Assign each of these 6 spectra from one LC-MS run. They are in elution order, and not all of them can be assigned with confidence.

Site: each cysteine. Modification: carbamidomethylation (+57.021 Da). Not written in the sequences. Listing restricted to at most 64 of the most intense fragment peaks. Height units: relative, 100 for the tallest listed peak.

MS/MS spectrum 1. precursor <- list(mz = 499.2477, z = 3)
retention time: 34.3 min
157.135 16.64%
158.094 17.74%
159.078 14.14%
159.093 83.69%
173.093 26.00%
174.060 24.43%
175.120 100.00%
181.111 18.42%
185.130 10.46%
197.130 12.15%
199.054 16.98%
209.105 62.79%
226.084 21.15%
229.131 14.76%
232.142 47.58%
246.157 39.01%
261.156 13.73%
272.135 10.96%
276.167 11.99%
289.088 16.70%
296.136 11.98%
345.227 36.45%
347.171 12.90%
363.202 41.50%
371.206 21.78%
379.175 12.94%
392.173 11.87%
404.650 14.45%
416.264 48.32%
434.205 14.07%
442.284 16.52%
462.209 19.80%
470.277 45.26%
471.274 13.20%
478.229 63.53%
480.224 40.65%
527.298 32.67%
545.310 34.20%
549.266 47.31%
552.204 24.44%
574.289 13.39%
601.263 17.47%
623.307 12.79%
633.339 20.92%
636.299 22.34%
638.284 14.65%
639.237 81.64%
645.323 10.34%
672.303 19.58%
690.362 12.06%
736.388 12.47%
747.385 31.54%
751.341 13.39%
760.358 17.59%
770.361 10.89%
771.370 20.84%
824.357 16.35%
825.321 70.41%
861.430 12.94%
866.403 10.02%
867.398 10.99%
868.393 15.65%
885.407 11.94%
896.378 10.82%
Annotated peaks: 175.120 (y(1)); 246.157 (y(2)); 345.227 (y(3)); 416.264 (y(4)); 545.310 (y(5)); 885.407 (y(8)); 209.105 (b(2)); 296.136 (b(3)); 158.094 (y(1)-NH3); 229.131 (y(2)-NH3); 527.298 (y(5)-H2O); 771.370 (y(7)-NH3); 867.398 (y(8)-H2O); 868.393 (y(8)-NH3); 434.205 (y(8)-H2O++); 379.175 (b(4)-H2O); 480.224 (b(5)-H2O); 181.111 (a(2))
Proposed sequence: HASTTLN[-17.0265]QDEAVAR (45%); or HASTTLNQ[-17.0265]DEAVAR (30%)
Same sequence; the site is what is uncertain.

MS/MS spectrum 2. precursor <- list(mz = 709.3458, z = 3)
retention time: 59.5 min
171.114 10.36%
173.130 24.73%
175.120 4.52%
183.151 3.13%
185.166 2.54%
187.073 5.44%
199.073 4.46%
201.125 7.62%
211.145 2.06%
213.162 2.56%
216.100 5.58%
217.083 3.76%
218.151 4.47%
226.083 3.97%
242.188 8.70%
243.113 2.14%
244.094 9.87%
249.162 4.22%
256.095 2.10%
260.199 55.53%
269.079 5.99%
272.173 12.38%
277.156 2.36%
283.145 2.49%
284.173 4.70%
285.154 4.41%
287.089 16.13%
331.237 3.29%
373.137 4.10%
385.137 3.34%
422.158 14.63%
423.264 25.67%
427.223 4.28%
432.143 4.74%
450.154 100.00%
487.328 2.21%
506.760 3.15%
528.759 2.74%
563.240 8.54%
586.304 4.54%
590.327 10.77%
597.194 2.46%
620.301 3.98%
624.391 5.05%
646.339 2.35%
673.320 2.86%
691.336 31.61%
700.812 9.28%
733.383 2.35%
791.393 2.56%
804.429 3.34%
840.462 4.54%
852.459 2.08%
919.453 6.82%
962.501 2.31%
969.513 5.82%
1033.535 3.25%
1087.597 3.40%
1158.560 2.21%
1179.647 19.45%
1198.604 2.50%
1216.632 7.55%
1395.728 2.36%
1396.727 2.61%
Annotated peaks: 218.151 (y(2)); 331.237 (y(3)); 487.328 (y(5)); 624.391 (y(6)); 840.462 (y(8)); 969.513 (y(9)); 1179.647 (y(11)); 590.327 (y(11)++); 1395.728 (y(13)); 791.393 (y(15)++); 171.114 (b(2)); 285.154 (b(3)); 201.125 (y(2)-NH3); 646.339 (y(12)-NH3++); 1396.727 (y(13) isotope)
Proposed sequence: AVNEEGESEPLETDHGVLAK via the M+2 peak (98%)

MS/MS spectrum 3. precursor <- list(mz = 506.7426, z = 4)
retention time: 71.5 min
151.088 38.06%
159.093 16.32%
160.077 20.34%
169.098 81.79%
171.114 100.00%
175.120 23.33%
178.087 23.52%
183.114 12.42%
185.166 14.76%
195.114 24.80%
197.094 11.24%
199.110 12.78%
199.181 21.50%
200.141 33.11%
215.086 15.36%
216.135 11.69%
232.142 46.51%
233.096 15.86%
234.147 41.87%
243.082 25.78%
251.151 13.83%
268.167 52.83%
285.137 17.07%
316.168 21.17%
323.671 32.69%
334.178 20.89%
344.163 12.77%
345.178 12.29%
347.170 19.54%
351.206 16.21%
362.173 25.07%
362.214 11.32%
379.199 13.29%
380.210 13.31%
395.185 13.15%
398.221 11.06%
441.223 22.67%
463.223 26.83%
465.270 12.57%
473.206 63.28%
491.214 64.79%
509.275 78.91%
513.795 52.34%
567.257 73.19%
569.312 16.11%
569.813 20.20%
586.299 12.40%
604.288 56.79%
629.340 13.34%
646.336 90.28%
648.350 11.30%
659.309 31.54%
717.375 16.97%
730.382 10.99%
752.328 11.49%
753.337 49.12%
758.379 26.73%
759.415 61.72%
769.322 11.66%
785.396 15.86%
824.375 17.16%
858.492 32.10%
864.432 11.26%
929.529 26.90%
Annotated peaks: 175.120 (y(1)); 441.223 (y(3)); 604.288 (y(4)); 717.375 (y(5)); 200.141 (a(2))
Proposed sequence: NLQEAMKDNDFIYHER via the M+1 peak (90%)

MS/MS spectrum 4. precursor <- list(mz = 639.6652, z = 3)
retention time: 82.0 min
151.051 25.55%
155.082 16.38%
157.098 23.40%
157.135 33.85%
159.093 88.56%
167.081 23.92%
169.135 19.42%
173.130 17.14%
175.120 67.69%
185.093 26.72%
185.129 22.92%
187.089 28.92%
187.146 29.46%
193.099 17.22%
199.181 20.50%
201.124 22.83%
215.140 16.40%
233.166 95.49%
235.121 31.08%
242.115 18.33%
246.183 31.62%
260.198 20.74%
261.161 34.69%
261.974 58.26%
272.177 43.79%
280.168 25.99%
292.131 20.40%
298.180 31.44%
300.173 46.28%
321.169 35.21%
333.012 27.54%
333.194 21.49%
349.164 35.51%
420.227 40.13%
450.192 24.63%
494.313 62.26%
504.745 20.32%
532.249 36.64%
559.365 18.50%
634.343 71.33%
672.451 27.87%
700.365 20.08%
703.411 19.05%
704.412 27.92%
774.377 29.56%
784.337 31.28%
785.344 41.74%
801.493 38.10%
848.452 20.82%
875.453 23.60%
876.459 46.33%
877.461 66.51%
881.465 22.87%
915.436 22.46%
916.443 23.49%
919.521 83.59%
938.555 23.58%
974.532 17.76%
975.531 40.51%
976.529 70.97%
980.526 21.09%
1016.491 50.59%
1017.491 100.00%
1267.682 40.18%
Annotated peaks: 260.198 (y(2)); 494.313 (y(4)); 919.521 (y(8)); 1267.682 (y(12)); 634.343 (y(12)++); 848.452 (y(16)++); 193.099 (a(2)); 159.093 (W immonium)
Proposed sequence: YGPSLMPGGHPAAWPHIK via the M+1 peak (80%)

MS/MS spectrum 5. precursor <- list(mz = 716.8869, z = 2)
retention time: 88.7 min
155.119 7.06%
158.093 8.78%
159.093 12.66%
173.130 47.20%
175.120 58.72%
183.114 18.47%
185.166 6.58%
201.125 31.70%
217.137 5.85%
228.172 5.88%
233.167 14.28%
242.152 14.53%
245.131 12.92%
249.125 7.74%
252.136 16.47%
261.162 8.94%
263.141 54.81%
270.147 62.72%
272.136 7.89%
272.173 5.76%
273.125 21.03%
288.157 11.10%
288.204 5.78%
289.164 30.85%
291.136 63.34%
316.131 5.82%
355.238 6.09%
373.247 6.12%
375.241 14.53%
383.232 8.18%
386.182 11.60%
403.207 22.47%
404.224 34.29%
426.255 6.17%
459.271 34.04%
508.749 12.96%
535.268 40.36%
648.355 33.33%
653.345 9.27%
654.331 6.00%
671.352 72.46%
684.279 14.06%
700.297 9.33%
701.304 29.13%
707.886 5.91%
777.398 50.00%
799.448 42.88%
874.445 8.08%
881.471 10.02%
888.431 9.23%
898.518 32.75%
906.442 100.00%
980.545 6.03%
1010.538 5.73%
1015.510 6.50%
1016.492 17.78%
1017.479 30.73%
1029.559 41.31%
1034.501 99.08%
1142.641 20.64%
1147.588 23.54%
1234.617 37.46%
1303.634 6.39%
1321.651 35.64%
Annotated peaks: 175.120 (y(1)); 459.271 (y(4)); 671.352 (y(6)); 799.448 (y(7)); 898.518 (y(8)); 1029.559 (y(9)); 1142.641 (y(10)); 291.136 (b(2)); 404.224 (b(3)); 535.268 (b(4)); 158.093 (y(1)-NH3); 653.345 (y(6)-H2O); 654.331 (y(6)-NH3); 273.125 (b(2)-H2O); 263.141 (a(2)); 707.886 (precursor-H2O++)
Proposed sequence: [+42.0106]-TFIMVKPDGVQR (85%)

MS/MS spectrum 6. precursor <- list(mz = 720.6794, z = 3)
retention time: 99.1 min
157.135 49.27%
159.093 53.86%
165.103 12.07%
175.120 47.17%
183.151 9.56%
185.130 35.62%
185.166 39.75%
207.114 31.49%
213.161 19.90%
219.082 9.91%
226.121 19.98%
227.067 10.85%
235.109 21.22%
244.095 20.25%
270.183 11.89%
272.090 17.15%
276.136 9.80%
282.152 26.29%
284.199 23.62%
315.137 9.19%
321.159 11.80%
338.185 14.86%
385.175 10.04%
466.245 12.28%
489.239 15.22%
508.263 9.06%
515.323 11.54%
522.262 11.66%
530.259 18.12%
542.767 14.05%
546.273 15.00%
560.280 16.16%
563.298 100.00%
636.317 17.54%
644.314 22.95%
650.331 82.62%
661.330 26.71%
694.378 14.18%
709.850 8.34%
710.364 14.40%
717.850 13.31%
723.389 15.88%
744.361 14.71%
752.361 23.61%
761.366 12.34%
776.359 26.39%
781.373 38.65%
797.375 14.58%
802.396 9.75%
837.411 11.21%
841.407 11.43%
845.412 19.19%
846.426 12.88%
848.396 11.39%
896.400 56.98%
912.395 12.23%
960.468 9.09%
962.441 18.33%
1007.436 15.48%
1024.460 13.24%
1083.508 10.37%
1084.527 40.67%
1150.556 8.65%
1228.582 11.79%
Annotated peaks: 175.120 (y(1)); 560.280 (y(5)); 661.330 (y(6)); 776.359 (y(7)); 962.441 (y(8)); 1083.508 (b(9)); 235.109 (a(2)); 159.093 (W immonium)
Proposed sequence: FDDTTVKFEIWDTAGQER via the M+2 peak (90%)

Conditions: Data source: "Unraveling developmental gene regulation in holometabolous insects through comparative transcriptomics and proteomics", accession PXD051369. The sample was taken from Bombyx mori. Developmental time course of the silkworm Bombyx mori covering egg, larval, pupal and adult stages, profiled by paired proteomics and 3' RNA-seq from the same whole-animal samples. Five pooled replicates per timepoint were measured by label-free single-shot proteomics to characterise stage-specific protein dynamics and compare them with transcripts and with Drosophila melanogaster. Conditions of this sample: material: whole animal; time: egg, freshly laid (white); stage: egg. Proteins were digested with trypsin. MS/MS on Orbitrap Exploris 480, fragmentation by HCD.